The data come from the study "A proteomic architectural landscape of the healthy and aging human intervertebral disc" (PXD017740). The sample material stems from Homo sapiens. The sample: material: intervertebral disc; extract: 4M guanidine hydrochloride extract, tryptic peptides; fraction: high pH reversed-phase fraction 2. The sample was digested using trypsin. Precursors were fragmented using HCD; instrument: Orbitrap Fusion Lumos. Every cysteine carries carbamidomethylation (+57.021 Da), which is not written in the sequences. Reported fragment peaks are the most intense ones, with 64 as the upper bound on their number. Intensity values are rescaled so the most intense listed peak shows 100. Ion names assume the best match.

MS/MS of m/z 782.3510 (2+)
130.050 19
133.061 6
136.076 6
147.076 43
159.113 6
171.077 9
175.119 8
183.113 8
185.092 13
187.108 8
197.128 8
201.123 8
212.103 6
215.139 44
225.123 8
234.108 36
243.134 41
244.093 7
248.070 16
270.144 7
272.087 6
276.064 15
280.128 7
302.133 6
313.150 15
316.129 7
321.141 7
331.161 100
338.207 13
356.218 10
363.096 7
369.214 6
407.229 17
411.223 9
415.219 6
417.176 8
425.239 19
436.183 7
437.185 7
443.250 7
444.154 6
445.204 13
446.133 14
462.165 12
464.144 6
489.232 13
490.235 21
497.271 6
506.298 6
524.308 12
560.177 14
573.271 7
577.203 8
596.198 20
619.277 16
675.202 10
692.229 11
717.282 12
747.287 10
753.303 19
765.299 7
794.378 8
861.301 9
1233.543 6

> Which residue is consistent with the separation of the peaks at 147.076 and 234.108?
Gap 87.032: serine (S), residue mass 87.032.

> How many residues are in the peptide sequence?
14 amino acid residues.

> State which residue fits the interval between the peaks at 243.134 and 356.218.
The gap amounts to 113.084; the matching residue is leucine or isoleucine (L/I) at residue mass 113.084.

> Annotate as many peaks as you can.
y1-NH3 130.050 | y1 147.076 | internal SV-CO 159.113 | internal LS-H2O 183.113 | internal PS 185.092 | internal SV 187.108 | internal LS 201.123 | internal NP 212.103 | a2 215.139 | b2-H2O 225.123 | y2 234.108 | b2 243.134 | internal CS 248.070 | internal DC 276.064 | internal SVD 302.133 | y3-H2O 313.150 | y3 331.161 | b3-H2O 338.207 | b3 356.218 | internal DCS 363.096 | internal LSVD 415.219 | internal STNN 417.176 | b4-H2O 425.239 | b4 443.250 | y4 445.204 | internal SVDC 462.165 | internal DCST 464.144 | b5-H2O 524.308 | b11 1233.543

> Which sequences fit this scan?
EILSVDCSTNNPSQ [99%]

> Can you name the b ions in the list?
b2, b3, b4 and b11.

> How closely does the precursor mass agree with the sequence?
Using the theoretical m/z of 782.3514, one obtains an error of -0.5 ppm.